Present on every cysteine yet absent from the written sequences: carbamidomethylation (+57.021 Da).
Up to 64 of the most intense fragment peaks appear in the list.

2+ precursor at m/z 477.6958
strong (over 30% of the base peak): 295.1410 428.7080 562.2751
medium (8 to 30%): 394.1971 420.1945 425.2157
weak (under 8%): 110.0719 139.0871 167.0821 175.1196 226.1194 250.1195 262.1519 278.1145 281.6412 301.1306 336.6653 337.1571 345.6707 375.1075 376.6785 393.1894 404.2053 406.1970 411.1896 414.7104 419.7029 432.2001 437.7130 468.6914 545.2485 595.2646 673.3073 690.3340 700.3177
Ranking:
1. S[+79.9663]PQHYSR, probability 0.99
Modified residues: phosphorylation on S1 | Formula: C37H56N13O15P | Calculated monoisotopic mass: 953.3756 Da | Error: +1.5 ppm | Cleavages seen: 6 of 6 | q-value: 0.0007 | Organism: Homo sapiens | Residues whose order the peaks leave open: none
Annotation:
mz,ion
428.71,precursor-H3PO4(2+)
562.28,y4
295.14,b3-H3PO4
394.20,y6(2+)
425.22,y3
281.64,y4(2+)
468.69,precursor-H2O(2+)
337.16,y5-NH3(2+)
262.15,y2
690.33,y5
336.67,y5-H2O(2+)
175.12,y1
432.20,b4-H3PO4
167.08,b2-H3PO4
673.31,y5-NH3
226.12,internal PQ
110.07,imm. H
345.67,y5(2+)
545.25,y4-NH3
595.26,b5-H3PO4
375.11,b3-H2O
301.13,internal HY

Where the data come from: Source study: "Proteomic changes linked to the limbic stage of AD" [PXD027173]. This sample is of Homo sapiens origin. Experimental condition: material: brain tissue, perirhinal cortex; clinical group: Alzheimer's disease (Braak stage III-IV); extract: Fe(III)-IMAC phosphopeptide enrichment. The proteins underwent trypsin digestion. Fragment spectra were generated by HCD and measured on Q Exactive HF.